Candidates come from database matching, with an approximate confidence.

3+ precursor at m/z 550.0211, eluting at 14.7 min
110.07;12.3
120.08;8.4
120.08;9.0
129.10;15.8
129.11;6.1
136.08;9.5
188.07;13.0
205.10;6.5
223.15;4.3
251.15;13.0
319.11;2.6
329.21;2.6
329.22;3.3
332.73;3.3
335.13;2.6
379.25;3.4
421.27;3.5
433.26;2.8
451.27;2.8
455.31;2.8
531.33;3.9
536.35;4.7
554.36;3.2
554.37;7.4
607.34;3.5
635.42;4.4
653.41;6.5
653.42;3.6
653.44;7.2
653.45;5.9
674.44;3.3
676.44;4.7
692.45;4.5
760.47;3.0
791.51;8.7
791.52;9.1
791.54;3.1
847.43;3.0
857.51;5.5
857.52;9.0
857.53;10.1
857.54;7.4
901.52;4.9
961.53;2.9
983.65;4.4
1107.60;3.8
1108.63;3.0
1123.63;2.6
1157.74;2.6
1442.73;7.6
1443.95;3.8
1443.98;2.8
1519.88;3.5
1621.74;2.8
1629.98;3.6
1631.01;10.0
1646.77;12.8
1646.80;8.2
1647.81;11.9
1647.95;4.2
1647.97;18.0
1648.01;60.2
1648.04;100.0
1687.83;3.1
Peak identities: H immonium = 110.07 | y1 = 205.10 | b3 = 379.25 | y4 = 531.33 | b6-H2O = 674.44 | b6 = 692.45 | y6 = 760.47 | b7 = 791.51 | y7 = 857.53 | b13 = 1443.95 | precursor = 1648.04
Suggested sequence: KLHLSIVPKTKVVW
Confidence: good
Chemical formula: C80H134N20O17 | Mass error: +10.8 ppm | Backbone bonds with an ion: 6 of 13 | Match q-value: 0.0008 | From protein: Phosphatidylinositol 4-kinase type 2-beta (PI4K2B, Q8TCG2) | Protein positions: 198-211 | Species: Homo sapiens

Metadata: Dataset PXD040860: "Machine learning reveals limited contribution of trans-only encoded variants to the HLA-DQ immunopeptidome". organism=Homo sapiens. Sample details: run type: fraction series; strain: IHW09061; material: HLA-homozygous B lymphoblastoid cells; medium: RPMI with 15% fetal bovine serum and sodium pyruvate; extract: HLA-DQ-bound peptides (SPVL3 antibody affinity eluate); fraction: RP-HPLC fraction 22. The peptides went into the measurement without being digested by a protease. MS used: TripleTOF 5600.